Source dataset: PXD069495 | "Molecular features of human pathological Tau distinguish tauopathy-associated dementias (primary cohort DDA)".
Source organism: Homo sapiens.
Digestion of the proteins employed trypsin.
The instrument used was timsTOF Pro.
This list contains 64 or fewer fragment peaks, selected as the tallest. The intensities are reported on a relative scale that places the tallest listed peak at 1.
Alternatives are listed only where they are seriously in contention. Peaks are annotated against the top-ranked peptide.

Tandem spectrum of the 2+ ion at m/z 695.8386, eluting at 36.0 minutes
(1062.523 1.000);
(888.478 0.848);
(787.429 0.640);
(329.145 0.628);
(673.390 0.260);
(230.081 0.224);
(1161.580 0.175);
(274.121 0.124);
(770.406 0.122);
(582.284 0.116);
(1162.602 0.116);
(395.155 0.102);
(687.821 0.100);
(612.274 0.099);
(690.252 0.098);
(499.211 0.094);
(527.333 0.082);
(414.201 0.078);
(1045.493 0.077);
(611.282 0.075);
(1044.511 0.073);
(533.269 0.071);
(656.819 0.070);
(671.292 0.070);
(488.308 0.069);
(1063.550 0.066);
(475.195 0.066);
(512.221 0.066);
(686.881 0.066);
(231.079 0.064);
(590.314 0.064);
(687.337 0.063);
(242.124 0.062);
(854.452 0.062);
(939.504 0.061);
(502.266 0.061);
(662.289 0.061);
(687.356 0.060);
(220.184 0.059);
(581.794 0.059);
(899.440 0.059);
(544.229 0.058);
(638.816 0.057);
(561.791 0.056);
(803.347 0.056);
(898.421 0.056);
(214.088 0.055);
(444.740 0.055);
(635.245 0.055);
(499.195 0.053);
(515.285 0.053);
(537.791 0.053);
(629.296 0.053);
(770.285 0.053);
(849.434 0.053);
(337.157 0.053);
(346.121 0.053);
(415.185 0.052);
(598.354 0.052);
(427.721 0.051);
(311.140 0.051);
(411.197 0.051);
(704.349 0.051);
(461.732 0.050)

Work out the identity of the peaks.
y4 = 488.308; y6 = 673.390; y7 = 787.429; y8 = 888.478; y8 2+ = 444.740; y9 = 1062.523; y10 = 1161.580; y11 2+ = 638.816; b2 = 230.081; b3 = 329.145; y5-H2O = 598.354; y7-NH3 = 770.406; y9-H2O = 1044.511; y9-NH3 = 1045.493; b3-H2O = 311.140; int(VC[Propionamide]) = 274.121; int(GQDL) = 414.201

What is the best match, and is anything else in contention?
{"NDVC[Propionamide]TNGQDLIK": "99%"}

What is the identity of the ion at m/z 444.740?
The ion y8 2+ accounts for m/z 444.740: the last 8 residues (TNGQDLIK), charge 2+.

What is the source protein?
Spectrin alpha chain, non-erythrocytic 1 (SPTAN1, Q13813), residues 1927 to 1938.